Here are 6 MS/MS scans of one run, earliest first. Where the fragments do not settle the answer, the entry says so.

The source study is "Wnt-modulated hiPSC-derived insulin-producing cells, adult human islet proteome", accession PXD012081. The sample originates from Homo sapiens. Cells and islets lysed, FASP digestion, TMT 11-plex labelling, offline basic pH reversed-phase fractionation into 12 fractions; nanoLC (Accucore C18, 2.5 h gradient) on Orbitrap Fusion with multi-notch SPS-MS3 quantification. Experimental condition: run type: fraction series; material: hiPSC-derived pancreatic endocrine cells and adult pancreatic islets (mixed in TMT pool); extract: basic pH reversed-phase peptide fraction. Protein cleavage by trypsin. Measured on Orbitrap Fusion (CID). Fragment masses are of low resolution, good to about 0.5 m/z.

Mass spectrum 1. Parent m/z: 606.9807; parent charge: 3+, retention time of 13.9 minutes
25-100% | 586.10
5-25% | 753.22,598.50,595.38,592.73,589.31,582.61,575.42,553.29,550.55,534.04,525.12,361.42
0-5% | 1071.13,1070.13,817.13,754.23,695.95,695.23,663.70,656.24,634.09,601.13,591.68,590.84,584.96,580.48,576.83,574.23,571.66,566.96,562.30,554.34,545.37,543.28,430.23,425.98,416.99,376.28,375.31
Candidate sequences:
1) (+229.16)-AEPEPM(+15.99)REEEK(+229.16): 0.90
Interpreted peaks: b_2 (430.23); y_7²⁺ (582.61); b_4 (656.24); y_9²⁺ (695.23); b_5 (753.22); b_5 13C (754.23)

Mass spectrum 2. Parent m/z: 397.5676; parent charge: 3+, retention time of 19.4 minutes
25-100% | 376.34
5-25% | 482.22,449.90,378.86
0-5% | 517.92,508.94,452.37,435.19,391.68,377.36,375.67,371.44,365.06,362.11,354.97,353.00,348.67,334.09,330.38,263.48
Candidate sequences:
1) (+229.16)-RAIADM(+15.99)LR: 0.90
Interpreted peaks: b_5²⁺ (378.86); precursor-H2O³⁺ (391.68); b_6²⁺ (452.37)

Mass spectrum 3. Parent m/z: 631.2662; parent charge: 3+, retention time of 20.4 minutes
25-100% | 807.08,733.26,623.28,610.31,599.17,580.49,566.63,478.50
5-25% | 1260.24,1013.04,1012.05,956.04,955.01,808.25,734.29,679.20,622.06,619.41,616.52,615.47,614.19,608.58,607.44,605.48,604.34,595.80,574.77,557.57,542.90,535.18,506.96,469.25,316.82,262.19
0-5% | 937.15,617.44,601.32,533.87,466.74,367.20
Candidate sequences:
1) (+229.16)-C(+57.02)EC(+57.02)EM(+15.99)GFTPASDSR: 0.99
Interpreted peaks: y_2 (262.19); y_6²⁺ (316.82); y_7²⁺ (367.20); y_9²⁺ (469.25); b_5²⁺ (478.50); b_6²⁺ (506.96); y_10-H2O²⁺ (533.87); y_5 (535.18); y_10²⁺ (542.90); b_7²⁺ (580.49); y_11²⁺ (607.44); y_6-H2O (614.19); y_7 (733.26); y_7 13C (734.29); b_12-H2O²⁺ (807.08); b_6 (1012.05); b_6 13C (1013.04); b_8 (1260.24)

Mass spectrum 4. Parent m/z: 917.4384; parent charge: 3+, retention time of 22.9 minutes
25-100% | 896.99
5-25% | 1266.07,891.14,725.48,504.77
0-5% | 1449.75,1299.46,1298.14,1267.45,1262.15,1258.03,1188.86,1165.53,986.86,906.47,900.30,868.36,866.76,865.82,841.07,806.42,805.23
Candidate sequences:
1) (+229.16)-ENC(+57.02)M(+15.99)YQAC(+57.02)PTQDC(+57.02)NK(+229.16)K(+229.16): 0.60
Interpreted peaks: y_4²⁺ (504.77); y_9²⁺ (805.23)

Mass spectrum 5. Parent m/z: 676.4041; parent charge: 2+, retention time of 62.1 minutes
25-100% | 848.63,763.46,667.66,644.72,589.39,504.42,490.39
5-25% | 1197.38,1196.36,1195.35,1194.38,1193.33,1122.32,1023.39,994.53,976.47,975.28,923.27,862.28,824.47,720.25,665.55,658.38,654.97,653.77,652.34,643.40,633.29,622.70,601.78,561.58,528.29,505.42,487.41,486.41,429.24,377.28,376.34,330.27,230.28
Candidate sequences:
1) (+229.16)-FLVSGDQK(+229.16): 0.98
Interpreted peaks: y_1 (376.34); b_1 (377.28); y_2-H2O (486.41); y_2-NH3 (487.41); b_2 (490.39); y_2 (504.42); y_2 13C (505.42); a_3 (561.58); b_3 (589.39); y_4-H2O or b_4-H2O (658.38); precursor-H2O²⁺ (667.66); y_5 (763.46); b_6 (848.63)

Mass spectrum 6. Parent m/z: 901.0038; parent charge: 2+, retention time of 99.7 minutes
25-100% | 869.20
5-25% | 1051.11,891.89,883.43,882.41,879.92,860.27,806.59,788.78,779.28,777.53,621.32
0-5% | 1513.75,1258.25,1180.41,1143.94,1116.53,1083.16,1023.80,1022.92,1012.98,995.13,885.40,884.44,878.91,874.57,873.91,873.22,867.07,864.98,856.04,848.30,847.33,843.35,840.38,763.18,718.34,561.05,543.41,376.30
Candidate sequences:
1) (+229.16)-LYDLNM(+15.99)PAYVK(+229.16): 0.90
Interpreted peaks: y_1 (376.30); y_5 (806.59); b_5 (848.30); precursor-H2O²⁺ (891.89)